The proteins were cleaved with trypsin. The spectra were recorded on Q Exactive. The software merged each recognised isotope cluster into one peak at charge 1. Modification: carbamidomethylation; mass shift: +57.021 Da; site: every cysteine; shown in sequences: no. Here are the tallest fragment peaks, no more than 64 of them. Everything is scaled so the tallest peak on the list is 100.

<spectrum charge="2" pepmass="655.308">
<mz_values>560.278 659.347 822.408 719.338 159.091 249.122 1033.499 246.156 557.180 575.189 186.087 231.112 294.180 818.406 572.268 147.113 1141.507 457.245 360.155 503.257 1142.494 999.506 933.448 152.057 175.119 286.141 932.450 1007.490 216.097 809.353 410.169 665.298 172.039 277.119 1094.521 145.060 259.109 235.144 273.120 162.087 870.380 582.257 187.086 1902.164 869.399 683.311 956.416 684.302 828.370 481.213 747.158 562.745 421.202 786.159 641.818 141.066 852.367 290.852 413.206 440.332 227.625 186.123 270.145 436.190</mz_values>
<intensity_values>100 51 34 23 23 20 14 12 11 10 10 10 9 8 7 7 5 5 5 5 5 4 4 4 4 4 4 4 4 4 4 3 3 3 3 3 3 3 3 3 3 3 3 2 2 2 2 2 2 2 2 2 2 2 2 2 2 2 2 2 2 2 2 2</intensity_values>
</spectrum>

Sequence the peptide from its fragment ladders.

The precursor is at m/z 655.308, its charge is 2+, and its neutral mass is 1308.601 Da.

y ions read from the C-terminal end; the starting point is water plus a proton (19.018):
y1 147.113: +128.095 = K
y2 294.180: +147.067 = F
y3 457.245: +163.065 = Y
y4 572.268: +115.023 = D
y5 719.338: +147.070 = F
y6 818.406: +99.068 = V
y7 932.450: +114.044 = N
y8 1033.499: +101.049 = T
Mass difference, last y ion to MH+: 276.11 = maybe E + F; order not shown

Together the steps give (276.11 Da)TNVFDYFK, with each open stretch written as its mass.

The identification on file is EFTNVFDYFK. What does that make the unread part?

276.11 = EF (calculated 276.111)
Its calculated mass is 1308.603 Da, and the precursor gives 1308.601.

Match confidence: near certain, 99%
Peak identities:
| m/z | ion |
|---|---|
| 147.113 | y1 |
| 249.122 | a2 |
| 259.109 | b2-H2O |
| 277.119 | b2 |
| 294.180 | y2 |
| 360.155 | b3-H2O |
| 457.245 | y3 |
| 572.268 | y4 |
| 719.338 | y5 |
| 818.406 | y6 |
| 932.450 | y7 |
| 933.448 | y7 isotope |
| 1033.499 | y8 |